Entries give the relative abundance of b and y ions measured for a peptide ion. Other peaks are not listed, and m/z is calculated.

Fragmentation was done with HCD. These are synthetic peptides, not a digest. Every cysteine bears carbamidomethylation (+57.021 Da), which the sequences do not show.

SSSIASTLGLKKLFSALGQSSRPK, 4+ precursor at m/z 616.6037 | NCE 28
147.113,1 y1
175.071,21 b2
244.166,2 y2
262.103,5 b3
351.698,1 y6^2+
375.187,3 b4
380.209,3 y7^2+
436.751,2 y8^2+
446.225,2 b5
487.299,2 y4
516.307,1 y14^3+
573.009,1 y16^3+
574.331,6 y5
589.320,2 y11^2+
610.703,2 y17^3+
644.386,3 y18^3+
645.862,2 y12^2+
673.397,29 y19^3+
697.076,100 y20^3+
702.389,2 y6
709.909,1 y13^2+
734.770,26 y21^3+
747.388,1 b8
759.411,8 y7
763.781,71 y22^3+
773.957,1 y14^2+
792.792,8 y23^3+
796.456,2 b16^2+
859.010,3 y16^2+
872.495,1 y8
915.552,2 y17^2+
966.075,1 y18^2+
1009.591,2 y19^2+
1045.110,2 y20^2+
1045.589,2 b11

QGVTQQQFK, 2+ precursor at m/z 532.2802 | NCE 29
147.113,33 y1
186.087,22 b2
285.156,31 b3
294.181,38 y2
339.682,5 y5^2+
386.203,7 b4
390.206,34 y6^2+
422.240,20 y3
439.740,4 y7^2+
468.251,1 y8^2+
514.262,9 b5
550.298,51 y4
642.321,4 b6
678.357,46 y5
770.379,2 b7
779.405,100 y6
878.473,22 y7
917.448,3 b8
935.495,23 y8

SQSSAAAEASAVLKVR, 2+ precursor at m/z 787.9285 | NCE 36
175.119,31 y1
216.098,76 b2
303.130,18 b3
402.282,11 y3
515.366,14 y4
614.435,12 y5
680.383,3 y14^2+
685.472,16 y6
772.504,39 y7
843.541,73 y8
972.584,73 y9
1043.621,100 y10
1114.658,91 y11
1185.695,37 y12
1272.727,26 y13
1359.759,49 y14

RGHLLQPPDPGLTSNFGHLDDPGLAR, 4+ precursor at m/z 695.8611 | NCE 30
175.119,4 y1
176.098,1 b3^2+
232.640,6 b4^2+
246.156,1 y2
268.161,3 b7^3+
289.182,7 b5^2+
351.189,12 b3
353.211,41 b6^2+
401.738,4 b7^2+
416.262,1 y4
464.273,16 b4
497.259,4 y9^2+
507.778,4 b9^2+
513.314,100 y5
525.770,2 y10^2+
556.304,1 b10^2+
577.357,36 b5
584.815,1 b11^2+
589.632,14 y17^3+
599.304,2 y11^2+
628.341,8 y6
656.326,1 y12^2+
660.325,3 y19^3+
692.676,66 y20^3+
699.842,4 y13^2+
705.415,99 b6
743.368,9 y7
750.365,10 y14^2+
806.908,3 y15^2+
835.418,6 y16^2+
856.438,11 y24^3+
856.452,11 y8
875.445,4 y25^3+
883.945,41 y17^2+
941.458,6 y18^2+
989.984,10 y19^2+
993.511,3 y9
1014.548,12 b9
1038.511,22 y20^2+
1050.533,5 y10
1197.601,3 y11
1398.676,2 y13

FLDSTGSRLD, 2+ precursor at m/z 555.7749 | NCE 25
134.045,1 y1
247.129,2 y2
261.160,37 b2
324.669,1 y6^2+
368.185,1 y7^2+
376.187,18 b3
403.230,1 y3
425.699,1 y8^2+
432.714,3 b8^2+
463.219,4 b4
482.241,3 y9^2+
489.256,3 b9^2+
490.262,4 y4
547.283,28 y5
564.266,2 b5
621.288,1 b6
648.331,17 y6
708.320,1 b7
735.363,26 y7
850.390,100 y8
864.421,3 b8
963.474,8 y9
977.505,1 b9

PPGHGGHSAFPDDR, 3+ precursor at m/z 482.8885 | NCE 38
175.119,66 y1
195.113,2 b2
251.616,8 y4^2+
290.146,100 y2
320.651,20 b7^2+
364.167,17 b8^2+
399.686,6 b9^2+
405.173,11 y3
502.226,51 y4
503.236,18 b6
529.736,6 y10^2+
598.266,2 y11^2+
626.776,3 y12^2+
640.295,4 b7
649.294,22 y5
675.303,7 y13^2+
720.331,19 y6
807.363,25 y7
1001.444,7 y9
1058.465,11 y10

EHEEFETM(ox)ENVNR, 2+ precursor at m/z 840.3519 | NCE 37
175.119,15 y1
267.109,100 b2
289.162,9 y2
388.230,4 y3
396.151,46 b3
502.273,17 y4
525.194,10 b4
525.198,10 b8^2+
631.316,9 y5
672.262,5 b5
775.831,3 y12^2+
778.351,3 y6
801.305,2 b6
879.399,8 y7
1008.441,6 y8
1155.510,7 y9
1284.552,5 y10
1413.595,6 y11

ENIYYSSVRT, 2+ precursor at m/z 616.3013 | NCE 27
120.066,8 y1
244.093,44 b2
276.167,6 y2
357.177,22 b3
375.235,3 y3
462.267,10 y4
549.299,56 y5
712.362,90 y6
875.426,100 y7
988.510,23 y8

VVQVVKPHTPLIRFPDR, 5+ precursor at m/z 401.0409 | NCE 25
175.119,16 y1
194.103,1 y3^2+
199.144,11 b2
290.146,1 y2
296.520,5 b8^3+
327.203,12 b3
330.203,8 b9^3+
338.535,29 y8^3+
345.688,1 y5^2+
372.217,10 y9^3+
402.230,10 y6^2+
417.903,1 y10^3+
426.271,3 b4
450.254,15 y11^3+
458.772,14 y7^2+
492.953,15 y12^3+
507.298,100 y8^2+
525.975,13 y13^3+
543.327,1 b10^2+
557.822,10 y9^2+
558.998,65 y14^3+
601.684,25 y15^3+
626.352,3 y10^2+
674.878,29 y11^2+
738.925,4 y12^2+
788.460,2 y13^2+

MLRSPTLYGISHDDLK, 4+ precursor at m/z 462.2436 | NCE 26
147.113,45 y1
201.120,31 b3^2+
260.197,100 y2
293.163,11 b5^2+
343.686,10 b6^2+
349.842,7 y9^3+
357.674,7 y6^2+
400.228,10 b7^2+
414.217,7 y7^2+
442.727,61 y8^2+
488.265,20 b4
490.251,11 y4
524.259,98 y9^2+
534.614,7 y14^3+
572.309,30 y15^3+
580.801,32 y10^2+
610.329,8 b11^2+
627.310,27 y5
686.365,77 b6
714.342,68 y6
799.449,38 b7
827.426,10 y7
884.447,44 y8

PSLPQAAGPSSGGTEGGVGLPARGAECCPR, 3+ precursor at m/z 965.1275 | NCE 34
175.119,19 y1
185.092,51 b2
272.172,14 y2
298.176,12 b3
523.287,16 b5
592.233,9 y4
594.325,13 b6
778.875,26 y15^2+
950.941,18 y19^2+
994.457,10 y20^2+
1086.500,58 y22^2+
1115.010,100 y23^2+
1150.529,57 y24^2+
1186.047,51 y25^2+
1298.603,49 y27^2+